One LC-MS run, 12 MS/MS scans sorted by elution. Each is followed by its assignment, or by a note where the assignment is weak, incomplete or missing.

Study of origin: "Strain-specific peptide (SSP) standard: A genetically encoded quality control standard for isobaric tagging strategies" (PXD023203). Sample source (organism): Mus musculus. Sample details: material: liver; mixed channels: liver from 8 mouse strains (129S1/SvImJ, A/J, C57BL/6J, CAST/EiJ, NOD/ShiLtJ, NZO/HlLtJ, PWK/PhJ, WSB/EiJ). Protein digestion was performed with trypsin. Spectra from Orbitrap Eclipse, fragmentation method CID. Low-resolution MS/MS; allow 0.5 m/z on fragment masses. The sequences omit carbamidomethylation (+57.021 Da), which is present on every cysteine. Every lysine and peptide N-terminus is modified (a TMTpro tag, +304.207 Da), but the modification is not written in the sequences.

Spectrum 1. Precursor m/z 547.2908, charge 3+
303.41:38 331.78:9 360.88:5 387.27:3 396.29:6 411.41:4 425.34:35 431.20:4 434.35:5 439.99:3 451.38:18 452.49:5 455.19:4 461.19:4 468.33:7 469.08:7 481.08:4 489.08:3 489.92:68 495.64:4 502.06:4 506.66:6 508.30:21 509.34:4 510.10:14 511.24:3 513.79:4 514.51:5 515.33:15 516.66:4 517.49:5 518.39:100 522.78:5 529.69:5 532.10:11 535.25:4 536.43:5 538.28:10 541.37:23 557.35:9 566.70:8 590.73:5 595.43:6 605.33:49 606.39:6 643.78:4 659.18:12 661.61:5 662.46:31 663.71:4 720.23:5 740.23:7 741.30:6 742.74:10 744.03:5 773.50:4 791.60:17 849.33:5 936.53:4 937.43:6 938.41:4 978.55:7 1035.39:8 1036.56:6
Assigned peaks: 451.38 -> y1 +K; 508.30 -> y2 +G; 605.33 -> y3 +P; 303.41 -> y3²⁺; 662.46 -> y4 +G; 331.78 -> y4²⁺; 791.60 -> y5 +E; 396.29 -> y5²⁺; 557.35 -> b2 +S(fo)H; 849.33 -> b4 +YE; 425.34 -> b4²⁺; 978.55 -> b5 +E; 489.92 -> b5²⁺; 1035.39 -> b6 +G; 518.39 -> b6²⁺; 566.70 -> b7²⁺ +P; 595.43 -> b8²⁺ +G; 541.37 -> prec-H2O³⁺; 452.49 -> y1 M+1; 509.34 -> y2 M+1; 606.39 -> y3 M+1; 1036.56 -> b6 M+1
Ranking:
  S(fo)HYEEGPGK - 85%
  something unlisted - 15%

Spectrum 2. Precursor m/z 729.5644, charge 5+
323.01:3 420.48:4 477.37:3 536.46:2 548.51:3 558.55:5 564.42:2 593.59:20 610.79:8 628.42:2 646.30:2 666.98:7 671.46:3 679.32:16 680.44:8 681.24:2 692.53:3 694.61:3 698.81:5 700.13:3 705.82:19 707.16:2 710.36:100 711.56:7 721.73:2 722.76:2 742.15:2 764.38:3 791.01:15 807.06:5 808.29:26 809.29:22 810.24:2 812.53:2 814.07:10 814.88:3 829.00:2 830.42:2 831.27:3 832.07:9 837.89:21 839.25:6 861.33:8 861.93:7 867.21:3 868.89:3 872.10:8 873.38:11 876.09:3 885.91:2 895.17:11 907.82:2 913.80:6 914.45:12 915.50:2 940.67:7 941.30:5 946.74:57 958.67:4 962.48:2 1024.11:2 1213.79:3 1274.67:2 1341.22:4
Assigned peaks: 872.10 -> y16²⁺; 1024.11 -> y19²⁺ +CGS; 1274.67 -> b21²⁺
Ranking:
  LAFLFYGLLLAACGSVTM(ox)SN(deam)PGESSFDLADR - 35%
  something unlisted - 65%

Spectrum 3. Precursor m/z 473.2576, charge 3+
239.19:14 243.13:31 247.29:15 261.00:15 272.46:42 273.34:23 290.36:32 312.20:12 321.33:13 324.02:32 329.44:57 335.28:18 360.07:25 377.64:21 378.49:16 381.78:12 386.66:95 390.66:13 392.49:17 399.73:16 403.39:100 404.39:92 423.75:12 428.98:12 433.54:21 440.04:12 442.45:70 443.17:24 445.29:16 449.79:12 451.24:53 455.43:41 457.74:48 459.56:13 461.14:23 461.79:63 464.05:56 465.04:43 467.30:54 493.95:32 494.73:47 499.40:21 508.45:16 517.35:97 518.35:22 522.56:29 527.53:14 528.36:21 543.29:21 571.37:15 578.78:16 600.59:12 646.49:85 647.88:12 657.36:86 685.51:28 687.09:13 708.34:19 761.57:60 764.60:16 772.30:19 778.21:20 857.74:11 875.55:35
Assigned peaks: 290.36 -> y2 +DR; 403.39 -> y3 +L; 543.29 -> y5 +S(-h2o)A; 272.46 -> y5²⁺; 657.36 -> y6 +N; 329.44 -> y6²⁺; 772.30 -> y7 +D; 386.66 -> y7²⁺; 451.24 -> y8²⁺ +E; 517.35 -> b2 +VL; 646.49 -> b3 +E; 761.57 -> b4 +D; 875.55 -> b5 +N; 464.05 -> b6-H2O²⁺; 467.30 -> prec-H2O³⁺; 518.35 -> b2 M+1
Ranking:
  VLEDNS(-h2o)ALDR - 80%
  VLEDNSALD(-h2o)R - 5%
  something unlisted - 15%

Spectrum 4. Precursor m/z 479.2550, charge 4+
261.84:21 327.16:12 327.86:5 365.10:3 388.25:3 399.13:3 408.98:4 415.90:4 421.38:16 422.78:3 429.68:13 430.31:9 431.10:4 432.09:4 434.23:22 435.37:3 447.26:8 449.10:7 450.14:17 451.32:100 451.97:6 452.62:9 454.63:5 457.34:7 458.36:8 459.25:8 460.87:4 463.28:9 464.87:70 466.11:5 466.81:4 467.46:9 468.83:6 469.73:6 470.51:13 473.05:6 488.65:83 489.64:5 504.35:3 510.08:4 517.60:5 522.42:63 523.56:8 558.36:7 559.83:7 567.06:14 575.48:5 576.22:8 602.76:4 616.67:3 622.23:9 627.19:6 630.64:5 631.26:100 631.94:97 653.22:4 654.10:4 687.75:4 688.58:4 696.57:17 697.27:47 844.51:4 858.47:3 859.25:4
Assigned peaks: 451.32 -> y1 +K; 522.42 -> y2 +A; 261.84 -> y2²⁺; 327.16 -> y3²⁺ +M; 434.23 -> b1 +E; 844.51 -> b5; 631.26 -> b9²⁺; 697.27 -> b10²⁺ +M; 622.23 -> b9-H2O²⁺; 435.37 -> b1 M+1; 523.56 -> y2 M+1
Ranking:
  EPMT(-h2o)VSSDQMAK - 50%
  EPMTVS(-h2o)SDQMAK - 20%
  E(-h2o)PMTVSSDQMAK - 5%
  EPMTVSS(-h2o)DQMAK - 5%
  something unlisted - 20%

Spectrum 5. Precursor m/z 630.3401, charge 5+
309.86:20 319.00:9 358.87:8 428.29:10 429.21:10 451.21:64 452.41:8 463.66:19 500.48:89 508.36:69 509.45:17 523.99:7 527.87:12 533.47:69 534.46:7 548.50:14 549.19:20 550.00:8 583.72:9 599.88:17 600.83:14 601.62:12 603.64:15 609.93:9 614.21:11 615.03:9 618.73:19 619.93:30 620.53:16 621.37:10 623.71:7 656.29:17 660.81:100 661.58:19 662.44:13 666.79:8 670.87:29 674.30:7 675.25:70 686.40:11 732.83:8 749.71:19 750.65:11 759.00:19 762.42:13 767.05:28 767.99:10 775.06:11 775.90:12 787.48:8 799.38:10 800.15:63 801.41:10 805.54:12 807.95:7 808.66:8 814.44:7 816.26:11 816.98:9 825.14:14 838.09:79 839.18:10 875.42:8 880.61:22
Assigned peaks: 451.21 -> y1 +K; 508.36 -> y2 +G; 825.14 -> y11²⁺; 838.09 -> b15³⁺; 509.45 -> y2 M+1
Ranking:
  YKPVCNQVECHPYLNQGK as its M+1 isotope - 95%

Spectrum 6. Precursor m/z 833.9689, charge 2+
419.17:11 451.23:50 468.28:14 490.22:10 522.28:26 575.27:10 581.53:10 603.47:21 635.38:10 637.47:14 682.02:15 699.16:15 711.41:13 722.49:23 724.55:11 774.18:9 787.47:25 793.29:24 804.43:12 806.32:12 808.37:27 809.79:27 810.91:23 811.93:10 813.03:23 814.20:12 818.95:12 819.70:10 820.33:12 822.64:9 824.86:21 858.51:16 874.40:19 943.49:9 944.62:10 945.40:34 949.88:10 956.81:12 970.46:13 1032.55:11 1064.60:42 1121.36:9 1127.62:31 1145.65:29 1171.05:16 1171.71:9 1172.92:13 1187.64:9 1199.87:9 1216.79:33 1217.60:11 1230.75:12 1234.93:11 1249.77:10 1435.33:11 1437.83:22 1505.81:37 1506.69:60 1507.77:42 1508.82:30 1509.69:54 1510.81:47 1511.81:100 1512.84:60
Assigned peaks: 451.23 -> y1 +K; 522.28 -> y2 +A; 635.38 -> y3 +I; 722.49 -> y4 +S; 793.29 -> y5 +A; 419.17 -> b1 +N; 711.41 -> b3 +T(fo)Y; 874.40 -> b4 +Y; 945.40 -> b5 +A; 1032.55 -> b6 +S; 1145.65 -> b7 +I; 1216.79 -> b8 +A; 1127.62 -> b7-H2O; 824.86 -> prec-H2O²⁺; 1217.60 -> b8 M+1
Ranking:
  NT(fo)YYASIAK - 90%

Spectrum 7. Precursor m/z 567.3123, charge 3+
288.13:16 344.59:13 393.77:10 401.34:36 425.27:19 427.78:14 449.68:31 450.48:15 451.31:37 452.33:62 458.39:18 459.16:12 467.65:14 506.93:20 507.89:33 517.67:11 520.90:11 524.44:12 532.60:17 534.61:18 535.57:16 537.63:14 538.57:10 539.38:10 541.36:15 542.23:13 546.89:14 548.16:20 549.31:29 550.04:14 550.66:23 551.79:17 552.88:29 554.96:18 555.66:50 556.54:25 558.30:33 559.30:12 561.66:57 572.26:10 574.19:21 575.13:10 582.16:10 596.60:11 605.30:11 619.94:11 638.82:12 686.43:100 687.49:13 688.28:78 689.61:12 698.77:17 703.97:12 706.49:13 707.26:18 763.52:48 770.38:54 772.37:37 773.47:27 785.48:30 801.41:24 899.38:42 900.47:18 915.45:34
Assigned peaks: 288.13 -> y2 +LR; 425.27 -> y3 +H; 572.26 -> y4 +F; 686.43 -> y5 +N; 785.48 -> y6 +V; 899.38 -> y7 +N; 506.93 -> y8²⁺ +L; 574.19 -> b3 +PGD; 688.28 -> b4 +N; 801.41 -> b5 +L; 915.45 -> b6 +N; 458.39 -> b6²⁺; 507.89 -> b7²⁺ +V; 763.52 -> b11²⁺; 561.66 -> prec-H2O³⁺; 575.13 -> b3 M+1; 687.49 -> y5 M+1; 900.47 -> y7 M+1
Ranking:
  PGDNLNVNFHLR - 99%

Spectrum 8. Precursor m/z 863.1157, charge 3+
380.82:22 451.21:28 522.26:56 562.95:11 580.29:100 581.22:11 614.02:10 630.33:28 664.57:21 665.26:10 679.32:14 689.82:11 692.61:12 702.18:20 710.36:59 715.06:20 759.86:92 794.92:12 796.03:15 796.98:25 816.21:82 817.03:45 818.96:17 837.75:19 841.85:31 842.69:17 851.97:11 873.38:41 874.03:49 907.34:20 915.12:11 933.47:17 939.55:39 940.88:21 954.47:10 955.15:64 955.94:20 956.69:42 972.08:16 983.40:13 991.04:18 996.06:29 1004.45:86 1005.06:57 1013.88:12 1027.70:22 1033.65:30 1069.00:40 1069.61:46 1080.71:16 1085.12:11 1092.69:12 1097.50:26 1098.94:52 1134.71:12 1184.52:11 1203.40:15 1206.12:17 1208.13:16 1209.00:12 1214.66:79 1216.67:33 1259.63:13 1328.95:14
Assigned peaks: 451.21 -> y1 +K; 580.29 -> y2 +E; 679.32 -> y3 +V; 956.69 -> y5 +NY; 1069.61 -> y6 +I; 665.26 -> y8²⁺ +CV; 837.75 -> y11²⁺ +ESE; 380.82 -> b4²⁺; 522.26 -> b7²⁺ +D(-h2o)GE; 1259.63 -> b9 +SE; 630.33 -> b9²⁺; 710.36 -> b10²⁺ +C; 759.86 -> b11²⁺ +V; 816.21 -> b12²⁺ +I; 873.38 -> b13²⁺ +N; 955.15 -> b14²⁺ +Y; 1004.45 -> b15²⁺ +V; 1069.00 -> b16²⁺ +E; 581.22 -> y2 M+1
Ranking:
  LRGED(-h2o)GESECVINYVEK - 45%
  LRGEDGE(-h2o)SECVINYVEK - 30%
  LRGE(-h2o)DGESECVINYVEK - 5%
  something unlisted - 20%

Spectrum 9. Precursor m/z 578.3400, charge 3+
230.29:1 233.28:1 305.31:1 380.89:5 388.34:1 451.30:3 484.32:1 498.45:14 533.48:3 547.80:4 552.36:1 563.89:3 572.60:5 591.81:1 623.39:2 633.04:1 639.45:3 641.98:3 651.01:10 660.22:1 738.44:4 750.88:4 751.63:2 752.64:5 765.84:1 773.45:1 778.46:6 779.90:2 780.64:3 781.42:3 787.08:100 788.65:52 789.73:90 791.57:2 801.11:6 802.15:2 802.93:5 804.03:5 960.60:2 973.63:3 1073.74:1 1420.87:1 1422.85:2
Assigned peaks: 451.30 -> y1 +K; 639.45 -> y3 +ST; 738.44 -> y4 +V; 960.60 -> y6 +AE(na); 651.01 -> y9²⁺ +NLI; 773.45 -> b4; 498.45 -> b6²⁺ +AE(na); 547.80 -> b7²⁺ +V; 572.60 -> prec-H2O³⁺
Ranking:
  QNLIAEVSTK with a sodium ion in place of a proton (+21.982 Da); the site is not settled - 40%
  something unlisted - 60%

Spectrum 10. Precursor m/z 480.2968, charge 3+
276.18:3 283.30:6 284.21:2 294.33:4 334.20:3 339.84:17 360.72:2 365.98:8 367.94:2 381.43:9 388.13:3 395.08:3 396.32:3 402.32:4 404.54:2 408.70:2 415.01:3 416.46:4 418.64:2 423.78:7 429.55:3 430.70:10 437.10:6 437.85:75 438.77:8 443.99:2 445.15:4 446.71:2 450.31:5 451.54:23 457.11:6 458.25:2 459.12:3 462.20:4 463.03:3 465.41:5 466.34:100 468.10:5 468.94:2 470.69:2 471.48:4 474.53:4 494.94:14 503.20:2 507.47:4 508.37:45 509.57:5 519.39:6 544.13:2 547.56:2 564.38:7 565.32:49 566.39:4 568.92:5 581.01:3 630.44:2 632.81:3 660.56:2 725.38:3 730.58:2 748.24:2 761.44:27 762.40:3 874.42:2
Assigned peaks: 508.37 -> y2 +GK; 565.32 -> y3 +G; 339.84 -> y4²⁺ +L; 519.39 -> b2 +VS(fo); 761.44 -> b4 +LE; 381.43 -> b4²⁺; 437.85 -> b5²⁺ +L; 466.34 -> b6²⁺ +G; 494.94 -> b7²⁺ +G; 509.57 -> y2 M+1; 566.39 -> y3 M+1; 762.40 -> b4 M+1
Ranking:
  VS(fo)LELGGK - 90%

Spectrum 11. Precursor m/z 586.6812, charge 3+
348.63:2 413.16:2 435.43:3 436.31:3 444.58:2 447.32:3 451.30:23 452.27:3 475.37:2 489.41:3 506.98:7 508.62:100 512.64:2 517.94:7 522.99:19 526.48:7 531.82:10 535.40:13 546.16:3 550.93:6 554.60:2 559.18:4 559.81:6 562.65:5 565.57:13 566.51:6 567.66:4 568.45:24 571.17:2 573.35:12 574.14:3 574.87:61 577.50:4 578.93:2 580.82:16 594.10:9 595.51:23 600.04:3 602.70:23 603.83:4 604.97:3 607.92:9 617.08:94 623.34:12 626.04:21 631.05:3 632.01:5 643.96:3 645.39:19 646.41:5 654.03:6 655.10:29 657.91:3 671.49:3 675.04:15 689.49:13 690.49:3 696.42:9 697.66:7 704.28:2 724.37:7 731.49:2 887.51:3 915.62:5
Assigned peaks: 451.30 -> y1 +K; 623.34 -> y3 +S(fo)G; 724.37 -> y4 +T; 535.40 -> y7²⁺ +PTF; 578.93 -> y8²⁺ +S; 489.41 -> b2 +AL; 689.49 -> b4 +LS; 887.51 -> b6 +PT; 568.45 -> b8²⁺ +FT; 626.04 -> b9²⁺ +S(fo); 671.49 -> b4-H2O; 617.08 -> b9-H2O²⁺; 645.39 -> b10-H2O²⁺; 580.82 -> prec-H2O³⁺; 452.27 -> y1 M+1; 690.49 -> b4 M+1
Ranking:
  ALLSPTFTS(fo)GK - 45%
  ALLSPT(fo)FTSGK - 25%
  ALLSPTFT(fo)SGK - 15%
  something unlisted - 15%

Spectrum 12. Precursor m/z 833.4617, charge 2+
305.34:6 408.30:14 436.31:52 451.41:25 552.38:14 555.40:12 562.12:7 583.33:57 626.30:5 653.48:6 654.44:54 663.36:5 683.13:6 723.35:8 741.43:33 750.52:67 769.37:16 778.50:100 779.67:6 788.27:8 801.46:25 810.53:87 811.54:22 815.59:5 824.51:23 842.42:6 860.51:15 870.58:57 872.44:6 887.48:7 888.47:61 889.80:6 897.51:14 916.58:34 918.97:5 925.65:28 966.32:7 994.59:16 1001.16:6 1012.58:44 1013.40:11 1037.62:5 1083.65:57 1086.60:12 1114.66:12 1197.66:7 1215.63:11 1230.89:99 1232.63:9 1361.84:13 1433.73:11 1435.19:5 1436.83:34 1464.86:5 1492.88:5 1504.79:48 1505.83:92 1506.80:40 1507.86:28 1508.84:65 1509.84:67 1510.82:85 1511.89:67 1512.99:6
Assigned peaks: 451.41 -> y1 +K; 552.38 -> y2 +T; 778.50 -> y4 +PT(fo); 925.65 -> y5 +F; 1012.58 -> y6 +S; 1083.65 -> y7 +A; 1230.89 -> y8 +F; 436.31 -> b1 +M; 583.33 -> b2 +F; 654.44 -> b3 +A; 741.43 -> b4 +S; 888.47 -> b5 +F; 1114.66 -> b7 +PT(fo); 1215.63 -> b8 +T; 663.36 -> y3-H2O; 994.59 -> y6-H2O; 723.35 -> b4-H2O; 1197.66 -> b8-H2O; 408.30 -> a1; 555.40 -> a2; 626.30 -> a3; 860.51 -> a5; 1086.60 -> a7; 824.51 -> prec-H2O²⁺; 779.67 -> y4 M+1; 1013.40 -> y6 M+1
Ranking:
  MFASFPT(fo)TK - 70%
  MFAS(fo)FPTTK - 5%
  something unlisted - 25%